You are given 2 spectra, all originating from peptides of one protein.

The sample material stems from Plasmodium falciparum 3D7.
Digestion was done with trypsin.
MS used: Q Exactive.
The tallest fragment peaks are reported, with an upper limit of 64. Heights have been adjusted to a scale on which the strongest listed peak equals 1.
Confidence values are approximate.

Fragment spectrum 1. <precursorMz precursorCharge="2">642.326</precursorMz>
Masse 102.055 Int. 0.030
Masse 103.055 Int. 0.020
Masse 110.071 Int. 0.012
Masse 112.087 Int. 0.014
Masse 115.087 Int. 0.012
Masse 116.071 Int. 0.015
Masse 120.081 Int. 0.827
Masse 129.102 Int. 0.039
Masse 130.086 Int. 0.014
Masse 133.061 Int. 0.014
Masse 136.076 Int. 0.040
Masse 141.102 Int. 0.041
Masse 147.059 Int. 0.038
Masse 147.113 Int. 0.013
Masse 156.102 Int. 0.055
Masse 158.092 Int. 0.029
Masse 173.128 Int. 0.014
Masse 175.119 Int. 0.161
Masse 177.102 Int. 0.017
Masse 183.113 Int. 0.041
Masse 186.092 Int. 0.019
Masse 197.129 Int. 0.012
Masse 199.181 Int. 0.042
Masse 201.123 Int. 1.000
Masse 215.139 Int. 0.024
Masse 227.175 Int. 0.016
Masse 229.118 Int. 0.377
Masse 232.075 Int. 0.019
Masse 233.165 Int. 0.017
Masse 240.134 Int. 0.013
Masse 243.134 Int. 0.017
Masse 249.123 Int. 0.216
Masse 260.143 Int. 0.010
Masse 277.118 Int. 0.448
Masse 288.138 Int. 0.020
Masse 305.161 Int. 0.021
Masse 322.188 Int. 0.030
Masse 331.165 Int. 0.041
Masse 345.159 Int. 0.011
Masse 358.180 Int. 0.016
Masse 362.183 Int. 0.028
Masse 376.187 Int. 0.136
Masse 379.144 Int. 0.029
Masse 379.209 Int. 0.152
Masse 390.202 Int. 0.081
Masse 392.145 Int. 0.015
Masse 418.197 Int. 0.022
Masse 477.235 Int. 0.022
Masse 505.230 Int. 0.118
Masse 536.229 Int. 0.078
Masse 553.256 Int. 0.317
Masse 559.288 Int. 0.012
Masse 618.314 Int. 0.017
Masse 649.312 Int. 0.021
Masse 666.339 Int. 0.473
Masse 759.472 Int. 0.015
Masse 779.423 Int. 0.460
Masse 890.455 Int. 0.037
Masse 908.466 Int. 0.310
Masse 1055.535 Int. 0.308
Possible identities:
1. DIFEIIC(+71.04)GFR (high, 90%)
Peak annotations: 201.123 = a2, 120.081 = imm F, 666.339 = y5, 779.423 = y6, 277.118 = FE internal, 229.118 = b2, 553.256 = y4, 908.466 = y7, 1055.535 = y8, 249.123 = FE-28 internal, 175.119 = y1, 379.209 = y3, 376.187 = b3, 505.230 = b4, 390.202 = IFE internal, 536.229 = y4-17, 199.181 = II-28 internal, 890.455 = y7-18, 102.055 = imm E, 322.188 = y2, 158.092 = y1-17, 379.144 = C(+71.04)GF internal, 362.183 = y3-17, 215.139 = EI-28 internal, 477.235 = a4, 305.161 = y2-17, 649.312 = y5-17, 288.138 = IC(+71.04) internal, 232.075 = C(+71.04)G internal, 243.134 = EI internal, 618.314 = b5, 358.180 = b3-18, 227.175 = II internal, 112.087 = imm R-17, 345.159 = IC(+71.04)G internal, 260.143 = IC(+71.04)-28 internal

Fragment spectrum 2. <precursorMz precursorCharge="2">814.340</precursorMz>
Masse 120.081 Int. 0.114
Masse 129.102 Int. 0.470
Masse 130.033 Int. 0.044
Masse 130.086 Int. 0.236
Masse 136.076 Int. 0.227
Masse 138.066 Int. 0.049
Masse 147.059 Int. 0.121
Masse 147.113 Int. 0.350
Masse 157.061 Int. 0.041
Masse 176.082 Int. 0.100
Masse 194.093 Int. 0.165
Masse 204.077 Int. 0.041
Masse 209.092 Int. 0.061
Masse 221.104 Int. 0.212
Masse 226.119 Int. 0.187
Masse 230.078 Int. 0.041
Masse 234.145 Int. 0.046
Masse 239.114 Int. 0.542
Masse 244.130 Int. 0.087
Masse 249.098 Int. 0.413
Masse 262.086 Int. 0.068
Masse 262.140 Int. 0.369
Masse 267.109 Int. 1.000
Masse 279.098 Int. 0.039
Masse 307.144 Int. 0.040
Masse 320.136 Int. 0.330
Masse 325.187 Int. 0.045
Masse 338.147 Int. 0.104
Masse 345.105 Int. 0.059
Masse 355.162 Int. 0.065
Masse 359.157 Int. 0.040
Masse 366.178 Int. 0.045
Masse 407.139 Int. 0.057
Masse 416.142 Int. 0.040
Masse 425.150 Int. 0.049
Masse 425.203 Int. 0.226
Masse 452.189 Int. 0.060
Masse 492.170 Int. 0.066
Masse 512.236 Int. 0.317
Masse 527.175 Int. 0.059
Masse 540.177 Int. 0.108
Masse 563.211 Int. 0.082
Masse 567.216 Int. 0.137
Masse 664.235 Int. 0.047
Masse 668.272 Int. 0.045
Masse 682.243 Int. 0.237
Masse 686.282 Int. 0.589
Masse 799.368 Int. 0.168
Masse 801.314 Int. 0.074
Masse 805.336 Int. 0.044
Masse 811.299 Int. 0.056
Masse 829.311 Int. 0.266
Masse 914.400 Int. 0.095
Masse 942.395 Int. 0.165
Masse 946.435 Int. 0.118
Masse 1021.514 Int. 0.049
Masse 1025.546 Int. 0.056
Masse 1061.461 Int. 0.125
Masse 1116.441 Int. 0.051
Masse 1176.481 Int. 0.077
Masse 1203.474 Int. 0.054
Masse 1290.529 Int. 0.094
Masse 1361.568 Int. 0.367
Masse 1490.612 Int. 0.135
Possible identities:
1. HEANDDFIC(+71.04)SYDK (high, 90%)
Peak annotations: 267.109 = b2, 686.282 = y5, 239.114 = a2, 129.102 = y1-18, 249.098 = b2-18, 262.140 = y2, 1361.568 = y11, 147.113 = y1, 320.136 = b3-18, 512.236 = y4, 829.311 = b7, 682.243 = b6, 130.086 = y1-17, 136.076 = imm Y, 425.203 = y3, 799.368 = y6, 942.395 = b8, 567.216 = b5, 1490.612 = y12, 1061.461 = y8, 946.435 = y7, 120.081 = imm F, 540.177 = C(+71.04)SYD internal, 338.147 = b3, 914.400 = a8, 1290.529 = y10, 244.130 = y2-18, 1176.481 = y9, 801.314 = a7, 262.086 = C(+71.04)S internal, 492.170 = NDDF internal, 452.189 = b4, 345.105 = NDD internal, 407.139 = C(+71.04)SY-18 internal, 811.299 = b7-18, 1203.474 = b10, 1116.441 = b9, 425.150 = C(+71.04)SY internal, 664.235 = b6-18, 668.272 = y5-18, 805.336 = precursor-18^2, 230.078 = ND internal, 416.142 = ANDD internal, 279.098 = YD internal

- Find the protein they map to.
  Ribosome biogenesis protein TSR1, putative (PF3D7_1451900, Q8IKV7).

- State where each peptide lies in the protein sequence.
  HEANDDFICSYDK (503-515), DIFEIICGFR (749-758).

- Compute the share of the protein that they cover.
  23 of 1029 residues covered (2%).